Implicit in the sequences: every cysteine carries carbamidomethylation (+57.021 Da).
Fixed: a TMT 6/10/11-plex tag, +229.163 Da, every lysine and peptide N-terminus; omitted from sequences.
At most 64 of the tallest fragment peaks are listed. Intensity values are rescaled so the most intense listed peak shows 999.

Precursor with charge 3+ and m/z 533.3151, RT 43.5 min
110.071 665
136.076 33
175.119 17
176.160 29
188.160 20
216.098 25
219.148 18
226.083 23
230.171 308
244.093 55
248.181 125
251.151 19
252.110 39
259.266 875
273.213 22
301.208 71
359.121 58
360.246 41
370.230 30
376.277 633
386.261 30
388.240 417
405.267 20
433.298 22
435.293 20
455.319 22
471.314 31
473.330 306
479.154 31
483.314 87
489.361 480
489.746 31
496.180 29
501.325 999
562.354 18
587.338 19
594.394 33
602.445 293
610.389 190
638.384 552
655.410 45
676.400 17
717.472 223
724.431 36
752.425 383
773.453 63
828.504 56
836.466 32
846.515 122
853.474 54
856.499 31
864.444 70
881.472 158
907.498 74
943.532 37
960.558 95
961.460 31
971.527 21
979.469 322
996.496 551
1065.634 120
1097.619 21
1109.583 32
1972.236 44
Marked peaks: 110.071 (imm(H)); 216.098 (internal-NE-CO); 226.083 (internal-NE-H2O); 230.171 (tag ion); 244.093 (internal-NE); 251.151 (internal-LH); 252.110 (internal-HN); 273.213 (a1); 301.208 (b1); 359.121 (internal-NED); 360.246 (a2); 370.230 (b2-H2O); 376.277 (y1); 388.240 (b2); 473.330 (a3); 483.314 (b3-H2O); 489.361 (y2); 489.746 (b7-H2O²⁺); 496.180 (internal-HNED); 501.325 (b3); 602.445 (y3); 610.389 (a4); 638.384 (b4); 717.472 (y4); 724.431 (a5); 752.425 (b5); 828.504 (y5-H2O); 846.515 (y5); 853.474 (a6); 864.444 (b6-NH3); 881.472 (b6); 943.532 (y6-NH3); 960.558 (y6); 979.469 (b7-NH3); 996.496 (b7); 1097.619 (y7); 1109.583 (b8)
Best hit: ASLHNEDLIK 99%
Modifications: only the fixed ones
Share of listed intensity explained: 80%
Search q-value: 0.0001
Protein match: DNA ligase (ligA, O31498)
Position in protein: 352-361
Organism: Bacillus subtilis
Order not shown by the fragments: none

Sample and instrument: The sample under study is from Bacillus subtilis PY79. Conditions of this sample: strain: PY79; material: mature spores; extract: high pH reversed-phase peptide fraction; fraction: 5. Digestion enzyme: trypsin. The peptides were measured on Orbitrap Fusion.